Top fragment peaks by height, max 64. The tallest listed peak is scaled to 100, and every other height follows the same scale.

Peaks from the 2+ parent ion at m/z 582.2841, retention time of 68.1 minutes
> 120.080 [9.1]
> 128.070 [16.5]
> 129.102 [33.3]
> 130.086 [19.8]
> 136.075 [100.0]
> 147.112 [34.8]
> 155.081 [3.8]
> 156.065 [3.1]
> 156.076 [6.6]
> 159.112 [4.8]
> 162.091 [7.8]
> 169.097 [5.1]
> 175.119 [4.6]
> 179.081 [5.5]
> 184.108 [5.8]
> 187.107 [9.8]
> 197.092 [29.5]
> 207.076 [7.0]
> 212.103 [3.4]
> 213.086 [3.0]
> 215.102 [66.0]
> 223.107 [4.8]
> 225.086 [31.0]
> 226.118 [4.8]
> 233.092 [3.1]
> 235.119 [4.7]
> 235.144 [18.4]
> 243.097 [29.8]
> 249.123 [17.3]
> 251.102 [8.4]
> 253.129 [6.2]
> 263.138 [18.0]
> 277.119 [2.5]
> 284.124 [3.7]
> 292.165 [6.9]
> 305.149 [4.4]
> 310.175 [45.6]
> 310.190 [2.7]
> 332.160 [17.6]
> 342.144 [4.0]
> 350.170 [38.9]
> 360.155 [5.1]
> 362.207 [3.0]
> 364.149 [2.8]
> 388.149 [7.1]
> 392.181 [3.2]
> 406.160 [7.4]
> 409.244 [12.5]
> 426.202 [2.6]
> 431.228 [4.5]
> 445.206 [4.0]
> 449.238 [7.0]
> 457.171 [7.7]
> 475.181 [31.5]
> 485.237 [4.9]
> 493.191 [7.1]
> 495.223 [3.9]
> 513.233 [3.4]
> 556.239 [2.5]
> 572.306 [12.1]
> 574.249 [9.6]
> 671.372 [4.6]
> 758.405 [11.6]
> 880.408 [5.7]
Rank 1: [+26.0157]-ESYSVYVYK
Reliability: 0.90
Not ruled out: -
Mods: an acetaldehyde adduct on the N-terminus; Theoretical neutral mass: 1162.5546 Da; Bond coverage: 8 of 8; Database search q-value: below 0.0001; Precursor neutral mass: 1162.554 Da; Residues the ladder does not order: none
Annotation:
> 120.080 [9.1] = ?
> 128.070 [16.5] = a1
> 129.102 [33.3] = y1-18
> 130.086 [19.8] = y1-17
> 136.075 [100.0] = Y immonium
> 147.112 [34.8] = y1
> 155.081 [3.8] = ?
> 156.065 [3.1] = b1
> 156.076 [6.6] = ?
> 159.112 [4.8] = int. SV-28
> 162.091 [7.8] = ?
> 169.097 [5.1] = int. SV-18
> 175.119 [4.6] = ?
> 179.081 [5.5] = ?
> 184.108 [5.8] = ?
> 187.107 [9.8] = int. SV
> 197.092 [29.5] = ?
> 207.076 [7.0] = ?
> 212.103 [3.4] = ?
> 213.086 [3.0] = ?
> 215.102 [66.0] = a2
> 223.107 [4.8] = int. SY-28
> 225.086 [31.0] = b2-18
> 226.118 [4.8] = ?
> 233.092 [3.1] = int. SY-18
> 235.119 [4.7] = ?
> 235.144 [18.4] = int. VY-28
> 243.097 [29.8] = b2
> 249.123 [17.3] = ?
> 251.102 [8.4] = int. SY
> 253.129 [6.2] = ?
> 263.138 [18.0] = int. VY
> 277.119 [2.5] = ?
> 284.124 [3.7] = ?
> 292.165 [6.9] = y2-18
> 305.149 [4.4] = ?
> 310.175 [45.6] = y2
> 310.190 [2.7] = ?
> 332.160 [17.6] = int. YSV-18
> 342.144 [4.0] = ?
> 350.170 [38.9] = int. YSV
> 360.155 [5.1] = ?
> 362.207 [3.0] = int. VYV
> 364.149 [2.8] = ?
> 388.149 [7.1] = b3-18
> 392.181 [3.2] = ?
> 406.160 [7.4] = b3
> 409.244 [12.5] = y3
> 426.202 [2.6] = int. YVY
> 431.228 [4.5] = ?
> 445.206 [4.0] = ?
> 449.238 [7.0] = int. SVYV
> 457.171 [7.7] = ?
> 475.181 [31.5] = b4-18
> 485.237 [4.9] = ?
> 493.191 [7.1] = b4
> 495.223 [3.9] = ?
> 513.233 [3.4] = int. YSVY
> 556.239 [2.5] = ?
> 572.306 [12.1] = y4
> 574.249 [9.6] = b5-18
> 671.372 [4.6] = y5
> 758.405 [11.6] = y6
> 880.408 [5.7] = ?

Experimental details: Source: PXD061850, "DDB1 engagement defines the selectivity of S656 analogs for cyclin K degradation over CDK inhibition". Organism of origin: Homo sapiens. Conditions of this sample: strain: OCI-AML5; material: cells. Cleaved with trypsin. MS/MS on Q Exactive HF, fragmentation by HCD.